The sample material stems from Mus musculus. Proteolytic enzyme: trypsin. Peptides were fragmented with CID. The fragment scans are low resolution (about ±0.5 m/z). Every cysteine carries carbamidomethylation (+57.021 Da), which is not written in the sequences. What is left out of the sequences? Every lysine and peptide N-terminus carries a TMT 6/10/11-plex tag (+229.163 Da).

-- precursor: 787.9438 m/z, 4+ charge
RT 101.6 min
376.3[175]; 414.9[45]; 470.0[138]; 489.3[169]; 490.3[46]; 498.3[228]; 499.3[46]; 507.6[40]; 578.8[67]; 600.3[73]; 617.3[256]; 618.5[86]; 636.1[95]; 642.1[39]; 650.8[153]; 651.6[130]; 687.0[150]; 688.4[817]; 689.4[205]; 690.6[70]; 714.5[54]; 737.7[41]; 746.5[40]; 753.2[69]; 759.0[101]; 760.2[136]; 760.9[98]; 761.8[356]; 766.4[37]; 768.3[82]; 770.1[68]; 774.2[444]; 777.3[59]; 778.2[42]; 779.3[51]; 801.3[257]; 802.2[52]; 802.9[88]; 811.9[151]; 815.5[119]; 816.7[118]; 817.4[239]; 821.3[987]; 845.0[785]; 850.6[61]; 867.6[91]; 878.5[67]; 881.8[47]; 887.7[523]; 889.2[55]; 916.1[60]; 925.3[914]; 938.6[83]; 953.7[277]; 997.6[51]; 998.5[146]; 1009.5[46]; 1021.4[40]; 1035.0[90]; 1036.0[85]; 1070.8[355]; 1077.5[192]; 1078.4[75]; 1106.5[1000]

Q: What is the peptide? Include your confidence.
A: KLQQQCQFITDGYAAHLAQLK (0.99)

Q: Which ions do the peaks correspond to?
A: 1106.5 -> b15^2+, 821.3 -> b17^3+, 925.3 -> b11^2+ or b20^3+, 688.4 -> y4, 845.0 -> b18^3+, 887.7 -> b19^3+, 1070.8 -> b14^2+, 953.7 -> b12^2+, 801.3 -> y5, 617.3 -> y3, 817.4 -> b9^2+ or y19^3+, 689.4 -> y4 M+1, 376.3 -> y1, 489.3 -> y2, 650.8 -> y10^2+, 687.0 -> b7^2+, 470.0 -> y6^2+ or b4-H2O^2+, 815.5 -> y13^2+, 759.0 -> y12^2+, 760.9 -> b8^2+, 867.6 -> b10^2+, 1035.0 -> b13^2+, 938.6 -> y6, 600.3 -> y3-NH3, 802.2 -> y5 M+1, 1009.5 -> y7, 490.3 -> y2 M+1, 414.9 -> b3^2+

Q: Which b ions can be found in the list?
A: b3, b7, b8, b10, b12, b13, b14, b15, b17, b18 and b19.

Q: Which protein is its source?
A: Membrane-associated phosphatidylinositol transfer protein 2 (Pitpnm2, Q6ZPQ6), residues 1222 to 1242.

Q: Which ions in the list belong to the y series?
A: y1, y2, y3, y4, y5, y6, y7, y10, y12 and y13.

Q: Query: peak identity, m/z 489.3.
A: m/z 489.3 represents y2, namely the last 2 residues (LK), charge 1+.